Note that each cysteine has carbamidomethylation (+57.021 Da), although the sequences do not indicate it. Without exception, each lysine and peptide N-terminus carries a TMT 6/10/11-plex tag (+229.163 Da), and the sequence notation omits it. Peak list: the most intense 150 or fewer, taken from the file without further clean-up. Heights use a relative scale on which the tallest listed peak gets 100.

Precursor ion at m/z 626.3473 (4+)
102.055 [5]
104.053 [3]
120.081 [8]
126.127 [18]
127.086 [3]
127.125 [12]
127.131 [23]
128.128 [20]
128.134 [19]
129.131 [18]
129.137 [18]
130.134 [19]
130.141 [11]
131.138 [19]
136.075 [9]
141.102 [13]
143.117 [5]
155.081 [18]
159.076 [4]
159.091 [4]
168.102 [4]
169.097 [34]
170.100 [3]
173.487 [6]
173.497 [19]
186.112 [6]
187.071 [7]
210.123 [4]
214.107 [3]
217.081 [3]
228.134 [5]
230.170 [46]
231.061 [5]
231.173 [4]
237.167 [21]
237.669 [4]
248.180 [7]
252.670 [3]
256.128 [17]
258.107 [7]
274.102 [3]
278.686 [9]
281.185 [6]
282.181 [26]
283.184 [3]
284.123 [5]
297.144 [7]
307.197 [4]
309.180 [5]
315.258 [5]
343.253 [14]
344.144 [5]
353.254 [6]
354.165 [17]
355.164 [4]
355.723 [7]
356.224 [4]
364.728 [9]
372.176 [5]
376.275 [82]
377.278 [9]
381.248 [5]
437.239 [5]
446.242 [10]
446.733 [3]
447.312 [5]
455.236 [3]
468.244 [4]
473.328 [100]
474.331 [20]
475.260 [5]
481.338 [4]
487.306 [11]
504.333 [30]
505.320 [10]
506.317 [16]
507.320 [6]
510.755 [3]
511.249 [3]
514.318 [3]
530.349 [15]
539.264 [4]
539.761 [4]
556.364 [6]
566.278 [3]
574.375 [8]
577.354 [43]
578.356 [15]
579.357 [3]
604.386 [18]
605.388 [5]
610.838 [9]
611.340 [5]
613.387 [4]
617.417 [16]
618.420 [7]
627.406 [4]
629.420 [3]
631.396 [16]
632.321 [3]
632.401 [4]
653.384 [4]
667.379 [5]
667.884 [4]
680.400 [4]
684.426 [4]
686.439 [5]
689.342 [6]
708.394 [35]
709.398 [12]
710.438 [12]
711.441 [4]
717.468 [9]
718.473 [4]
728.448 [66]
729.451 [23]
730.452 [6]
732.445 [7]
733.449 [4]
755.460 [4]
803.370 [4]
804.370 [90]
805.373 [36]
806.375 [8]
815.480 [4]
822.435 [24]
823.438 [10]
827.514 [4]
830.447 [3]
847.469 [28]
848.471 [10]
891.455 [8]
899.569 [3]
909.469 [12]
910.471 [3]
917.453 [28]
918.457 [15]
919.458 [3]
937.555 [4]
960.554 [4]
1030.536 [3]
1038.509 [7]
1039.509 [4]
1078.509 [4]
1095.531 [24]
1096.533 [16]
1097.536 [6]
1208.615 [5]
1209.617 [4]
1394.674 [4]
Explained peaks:
y1	376.275
y2	473.328
y2 2+	237.167
y3	574.375
y4	631.396
y5	728.448
y5 2+	364.728
y6	827.514
b1	343.253
b2	506.317
b3	577.354
b4	708.394
b5	822.435
b6	909.469
b7	1038.509
b8	1095.531
b9	1208.615
b11	1394.674
y3-H2O	556.364
y3-H2O 2+	278.686
y4-H2O	613.387
y4-H2O 2+	307.197
y5-H2O	710.438
y5-H2O 2+	355.723
b6-H2O	891.455
b8-NH3	1078.509
a1	315.258
a4	680.400
internal-PG-CO	127.086
internal-PA-CO	141.102
internal-PG	155.081
internal-GT	159.076
internal-PA	169.097
internal-EG	187.071
internal-SE	217.081
internal-GIG	228.134
internal-PGT	256.128
internal-SEG	274.102
internal-PAL	282.181
internal-GEP	284.123
internal-PALV	381.248
imm(E)	102.055
imm(M)	104.053
imm(Y)	136.075
cleaved tag	230.170
tag reporter	126.127
tag reporter	127.125
tag reporter	127.131
tag reporter	128.128
tag reporter	128.134
tag reporter	129.131
tag reporter	129.137
tag reporter	130.134
tag reporter	130.141
tag reporter	131.138
internal-PA iso1	170.100
cleaved tag iso1	231.173
y2 2+ iso1	237.669
internal-PAL iso1	283.184
y5-H2O 2+ iso1	356.224
y1 iso1	377.278
y2 iso1	474.331
b2 iso1	507.320
b3 iso1	578.356
b3 iso2	579.357
y4 iso1	632.401
b4 iso1	709.398
y5-H2O iso1	711.441
y5 iso1	729.451
y5 iso2	730.452
b5 iso1	823.438
b6 iso1	910.471
b7 iso1	1039.509
b8 iso1	1096.533
b8 iso2	1097.536
b9 iso1	1209.617
Possible sequences: {"IYAMNSEGIGEPALVPGTPK": 0.99}
Formula: C107[13C]8H186N24[15N]2O33S; Error: -0.2 ppm; Backbone bonds with an ion: 16 of 19; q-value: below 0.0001

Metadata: The biological source of the sample is Sus scrofa domesticus. Myocardial proteins were digested with trypsin on 30K filters and labelled with TMT10plex. Peptides were separated on a 50 cm C18 nano-column with a 300 min gradient and analysed on an Orbitrap Fusion by DDA with HCD fragmentation. The sample: strain: Large White; material: myocardial tissue. Digested with trypsin. Recorded with HCD fragmentation (instrument: Orbitrap Fusion).